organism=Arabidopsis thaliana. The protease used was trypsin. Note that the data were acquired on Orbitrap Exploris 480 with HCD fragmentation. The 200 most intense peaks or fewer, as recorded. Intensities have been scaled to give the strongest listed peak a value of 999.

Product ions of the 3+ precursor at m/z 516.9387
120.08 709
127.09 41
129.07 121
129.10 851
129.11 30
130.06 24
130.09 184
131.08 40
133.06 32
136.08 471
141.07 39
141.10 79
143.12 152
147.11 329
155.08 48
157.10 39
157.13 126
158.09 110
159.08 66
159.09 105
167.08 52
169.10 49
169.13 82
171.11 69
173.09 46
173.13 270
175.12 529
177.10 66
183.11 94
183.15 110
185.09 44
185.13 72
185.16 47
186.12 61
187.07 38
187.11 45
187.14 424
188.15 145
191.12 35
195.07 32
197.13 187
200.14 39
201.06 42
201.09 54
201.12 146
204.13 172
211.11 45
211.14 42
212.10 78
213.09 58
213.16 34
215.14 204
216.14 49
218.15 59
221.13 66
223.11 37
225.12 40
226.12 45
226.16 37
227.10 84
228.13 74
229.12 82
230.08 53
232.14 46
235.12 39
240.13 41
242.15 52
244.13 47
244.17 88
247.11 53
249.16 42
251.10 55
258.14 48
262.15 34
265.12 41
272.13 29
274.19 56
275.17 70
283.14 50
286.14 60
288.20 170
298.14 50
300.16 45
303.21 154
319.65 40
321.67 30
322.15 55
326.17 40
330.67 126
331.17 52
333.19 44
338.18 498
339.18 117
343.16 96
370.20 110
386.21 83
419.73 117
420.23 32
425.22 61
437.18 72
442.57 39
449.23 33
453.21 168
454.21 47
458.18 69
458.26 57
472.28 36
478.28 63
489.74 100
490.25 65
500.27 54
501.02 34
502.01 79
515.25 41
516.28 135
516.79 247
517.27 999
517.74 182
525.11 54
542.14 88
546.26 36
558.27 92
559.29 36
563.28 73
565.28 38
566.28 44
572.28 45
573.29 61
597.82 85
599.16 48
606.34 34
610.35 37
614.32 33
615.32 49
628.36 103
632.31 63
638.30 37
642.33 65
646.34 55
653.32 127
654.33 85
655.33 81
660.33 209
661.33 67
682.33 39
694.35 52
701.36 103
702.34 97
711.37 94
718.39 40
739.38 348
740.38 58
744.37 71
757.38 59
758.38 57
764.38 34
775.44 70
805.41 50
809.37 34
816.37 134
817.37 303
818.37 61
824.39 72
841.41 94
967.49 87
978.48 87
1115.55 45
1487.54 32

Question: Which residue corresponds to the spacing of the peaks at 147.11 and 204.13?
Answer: Gap: 57.02 | Match: glycine (G) | Residue mass: 57.02

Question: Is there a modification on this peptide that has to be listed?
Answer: No modification to report.

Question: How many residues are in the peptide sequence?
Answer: Number of residues: 15.

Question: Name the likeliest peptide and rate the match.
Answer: KLSELGFNPNSSAGK, probability 0.99

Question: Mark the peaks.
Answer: y1+ +K (147.11) | y2+ +G (204.13) | y3+ +A (275.17) | y5+ +SS (449.23) | y5++ (225.12) | y6+ +N (563.28) | y7+ +P (660.33) | y7++ (330.67) | y10+ +GFN (978.48) | y10++ (489.74) | b4+ (458.26) | b6+ +LG (628.36) | b7+ +F (775.44) | y1-H2O+ (129.10) | y1-NH3+ (130.09) | y2-H2O+ (186.12) | y2-NH3+ (187.11) | y3-NH3+ (258.14) | y4-NH3++ (173.09) | y6-NH3+ (546.26) | y7-H2O+ (642.33) | y7-H2O++ (321.67) | y7-NH3++ (322.15) | y14-NH3++ (702.34) | b6-H2O+ (610.35) | int ELG (300.16) | F immonium (120.08) | y7++ isotope (331.17) | y10++ isotope (490.25) | y7+ isotope (661.33)

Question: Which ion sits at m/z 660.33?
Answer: m/z 660.33 = y7+; the last 7 residues (PNSSAGK), charge 1+.

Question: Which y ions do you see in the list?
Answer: y1, y2, y3, y5, y6, y7 and y10.

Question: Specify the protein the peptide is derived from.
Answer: L-ascorbate peroxidase 3 (APX3, Q42564), residues 238 to 252 (not unique: other genes encoding it, 1).

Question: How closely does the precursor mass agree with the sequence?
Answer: Using the theoretical m/z of 516.9387, one obtains an error of -0.1 ppm.